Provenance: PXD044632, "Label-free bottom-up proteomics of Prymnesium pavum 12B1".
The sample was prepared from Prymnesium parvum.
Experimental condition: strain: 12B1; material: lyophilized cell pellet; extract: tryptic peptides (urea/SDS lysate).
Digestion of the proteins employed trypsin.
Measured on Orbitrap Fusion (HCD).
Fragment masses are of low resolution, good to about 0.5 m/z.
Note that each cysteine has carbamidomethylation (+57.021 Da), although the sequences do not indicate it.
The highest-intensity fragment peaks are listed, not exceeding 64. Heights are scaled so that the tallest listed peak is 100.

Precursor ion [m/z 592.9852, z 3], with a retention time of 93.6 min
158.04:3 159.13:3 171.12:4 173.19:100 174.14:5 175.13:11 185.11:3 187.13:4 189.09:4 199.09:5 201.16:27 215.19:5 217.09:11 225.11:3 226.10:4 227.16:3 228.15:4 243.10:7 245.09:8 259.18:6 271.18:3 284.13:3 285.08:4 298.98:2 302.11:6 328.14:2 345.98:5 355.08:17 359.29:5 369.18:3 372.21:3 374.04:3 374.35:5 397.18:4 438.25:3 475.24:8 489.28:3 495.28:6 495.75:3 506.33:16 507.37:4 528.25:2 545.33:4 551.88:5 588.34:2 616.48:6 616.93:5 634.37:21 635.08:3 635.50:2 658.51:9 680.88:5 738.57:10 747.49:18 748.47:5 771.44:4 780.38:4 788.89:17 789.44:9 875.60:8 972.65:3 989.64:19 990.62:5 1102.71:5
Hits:
1) SLTDEEINKLQFALR (99%)
Modified residues: none | Bond coverage: 11 of 14 | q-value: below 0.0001 | Organism: Prymnesium parvum | Observed mass: 1775.934 Da
Peak annotations:
mz,ion
173.19,a2
175.13,y1
201.16,b2
271.18,y2-NH3
302.11,b3
359.29,y3
489.28,y4-NH3
506.33,y4
507.37,y4 M+1
528.25,b5-H2O
551.88,y9^2
634.37,y5
680.88,y11^2
738.57,y12^2
747.49,y6
748.47,y6 M+1
788.89,y13^2
875.60,y7
989.64,y8
990.62,y8 M+1
1102.71,y9